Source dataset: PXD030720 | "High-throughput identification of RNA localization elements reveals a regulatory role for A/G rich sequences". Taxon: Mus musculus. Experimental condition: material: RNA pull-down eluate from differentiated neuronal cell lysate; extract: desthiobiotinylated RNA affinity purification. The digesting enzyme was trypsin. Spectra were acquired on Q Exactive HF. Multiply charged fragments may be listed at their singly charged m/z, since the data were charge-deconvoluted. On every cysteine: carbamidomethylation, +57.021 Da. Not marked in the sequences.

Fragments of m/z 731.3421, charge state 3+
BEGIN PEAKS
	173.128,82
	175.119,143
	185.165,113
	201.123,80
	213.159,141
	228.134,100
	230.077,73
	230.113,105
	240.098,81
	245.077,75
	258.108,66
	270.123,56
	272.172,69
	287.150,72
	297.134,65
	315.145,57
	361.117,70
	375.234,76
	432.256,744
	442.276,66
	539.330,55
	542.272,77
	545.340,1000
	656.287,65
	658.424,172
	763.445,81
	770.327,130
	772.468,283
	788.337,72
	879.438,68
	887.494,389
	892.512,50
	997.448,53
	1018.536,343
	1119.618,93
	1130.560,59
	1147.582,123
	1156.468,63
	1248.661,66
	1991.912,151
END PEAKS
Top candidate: QWLNMDEQEMDNIIGTVR (confidence 99%)
Modifications: none; Precursor error: +0.3 ppm; Intensity explained: 81%
Annotated peaks:
y1 +R 175.119
y3 +TV 375.234
y4 +G 432.256
y5 +I 545.340
y6 +I 658.424
y7 +N 772.468
y8 +D 887.494
y9 +M 1018.536
y10 +E 1147.582
b2 +QW 315.145
b4 +LN 542.272
b6 +MD 788.337
y10-NH3 1130.560
b2-H2O 297.134
b5-NH3 656.287
b6-H2O 770.327
b9-H2O 1156.468
a2 287.150
TV-CO internal 173.128
TV internal 201.123
LN internal 228.134
DN internal 230.077
EQ-CO internal 230.113
EQ-H2O internal 240.098
DE internal 245.077
EQ internal 258.108
NMD internal 361.117